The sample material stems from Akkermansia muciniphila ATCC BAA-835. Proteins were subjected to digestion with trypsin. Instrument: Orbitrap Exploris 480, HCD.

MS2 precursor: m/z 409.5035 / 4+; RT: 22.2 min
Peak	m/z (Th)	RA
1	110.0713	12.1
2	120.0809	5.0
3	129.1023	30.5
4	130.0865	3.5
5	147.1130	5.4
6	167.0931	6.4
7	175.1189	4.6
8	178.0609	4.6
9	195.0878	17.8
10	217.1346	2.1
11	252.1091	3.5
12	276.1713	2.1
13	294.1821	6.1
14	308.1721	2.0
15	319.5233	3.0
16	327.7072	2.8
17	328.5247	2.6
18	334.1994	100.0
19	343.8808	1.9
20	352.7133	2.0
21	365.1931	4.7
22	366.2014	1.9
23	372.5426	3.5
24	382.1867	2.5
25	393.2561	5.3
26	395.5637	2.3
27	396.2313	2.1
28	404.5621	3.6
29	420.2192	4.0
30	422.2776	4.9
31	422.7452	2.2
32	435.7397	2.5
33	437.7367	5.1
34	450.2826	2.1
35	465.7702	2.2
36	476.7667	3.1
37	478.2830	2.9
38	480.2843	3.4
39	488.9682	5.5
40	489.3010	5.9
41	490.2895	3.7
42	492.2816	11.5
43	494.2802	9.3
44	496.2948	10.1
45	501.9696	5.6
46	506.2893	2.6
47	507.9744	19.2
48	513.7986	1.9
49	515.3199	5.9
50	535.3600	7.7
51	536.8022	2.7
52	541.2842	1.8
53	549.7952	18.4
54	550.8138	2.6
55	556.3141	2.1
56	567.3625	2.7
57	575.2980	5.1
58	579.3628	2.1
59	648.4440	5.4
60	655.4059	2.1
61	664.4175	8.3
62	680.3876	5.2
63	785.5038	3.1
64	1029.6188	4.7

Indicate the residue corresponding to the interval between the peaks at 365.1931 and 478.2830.
The step is 113.0899; leucine or isoleucine (L/I) has residue mass 113.0841 and matches it.

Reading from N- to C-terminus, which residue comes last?
Residue: lysine (K).

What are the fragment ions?
- 147.1130: y1
- 294.1821: y2
- 422.2776: y3
- 535.3600: y4
- 648.4440: y5
- 785.5038: y6
- 393.2561: y6^2
- 1029.6188: y8
- 515.3199: y8^2
- 343.8808: y8^3
- 579.3628: y9^2
- 664.4175: y11^2
- 488.9682: y12^3
- 507.9744: y13^3
- 308.1721: b3
- 365.1931: b4
- 478.2830: b5
- 494.2802: b9^2
- 129.1023: y1-H2O
- 130.0865: y1-NH3
- 276.1713: y2-H2O
- 450.2826: a5
- 252.1091: int(GHG)
- 382.1867: int(PFH)
- 110.0713: Imm-H
- 120.0809: Imm-F
- 489.3010: y12^3 M+1

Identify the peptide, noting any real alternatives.
1. IGHGLKPFHIIKFK (confident, 99%)

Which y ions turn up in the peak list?
y1, y2, y3, y4, y5, y6, y8, y9, y11, y12 and y13.

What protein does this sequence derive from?
Sugar transferase (Amuc_2080, B2UPB8), residues 67 to 80.

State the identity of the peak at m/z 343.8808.
m/z 343.8808 corresponds to y8^3, i.e. the last 8 residues (PFHIIKFK), charge 3+.